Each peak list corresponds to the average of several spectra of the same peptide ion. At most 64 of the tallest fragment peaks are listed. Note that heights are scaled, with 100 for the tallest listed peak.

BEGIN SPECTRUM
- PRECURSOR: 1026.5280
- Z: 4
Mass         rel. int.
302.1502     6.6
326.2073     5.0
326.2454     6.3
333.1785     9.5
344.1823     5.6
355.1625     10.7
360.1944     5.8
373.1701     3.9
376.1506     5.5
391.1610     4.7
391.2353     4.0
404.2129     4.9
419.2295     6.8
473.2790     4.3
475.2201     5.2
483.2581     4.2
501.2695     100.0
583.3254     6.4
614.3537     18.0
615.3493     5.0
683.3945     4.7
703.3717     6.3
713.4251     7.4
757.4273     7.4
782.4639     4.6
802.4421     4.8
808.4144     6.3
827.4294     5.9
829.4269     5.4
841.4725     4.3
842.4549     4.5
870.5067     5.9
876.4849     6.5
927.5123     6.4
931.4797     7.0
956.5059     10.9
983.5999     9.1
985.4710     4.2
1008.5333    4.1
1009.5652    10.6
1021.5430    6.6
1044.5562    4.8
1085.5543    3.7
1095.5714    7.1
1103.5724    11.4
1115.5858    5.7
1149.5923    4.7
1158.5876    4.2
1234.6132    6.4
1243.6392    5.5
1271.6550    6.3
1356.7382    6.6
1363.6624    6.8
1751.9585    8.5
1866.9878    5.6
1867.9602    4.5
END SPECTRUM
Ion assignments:
326.2454: b3
333.1785: y3
355.1625: internal-PAAD
360.1944: internal-LVM[Oxidation]
391.1610: internal-FDQ
404.2129: y4
473.2790: b4
483.2581: y5-H2O
501.2695: y5
614.3537: y6
615.3493: y6 M+1
713.4251: y7
757.4273: b8
841.4725: y8
870.5067: b9
927.5123: b10
956.5059: y9
1021.5430: b20²⁺
1085.5543: y10-H2O
1103.5724: y10
1234.6132: y11
1271.6550: b25²⁺
1363.6624: y12
Plausible peptides:
  LLVM[Oxidation]GGGIIGLEMGTVYHALGSQIDVVEMFDQVIPAADK: strong
PTMs: oxidation on M4 | Molecular formula: C183H296N44O56S3 | Share of listed intensity explained: 57% | Bond coverage: 17 of 38 | Source protein: Dihydrolipoyl dehydrogenase (lpdA, P0A9P0) | Residues: 178-216 | Residues the ladder does not order: L1-V3, G5-I8, L11-L20, G21-D25, A37-K39

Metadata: The analysed material came from Escherichia coli. Note that fragmentation was by HCD.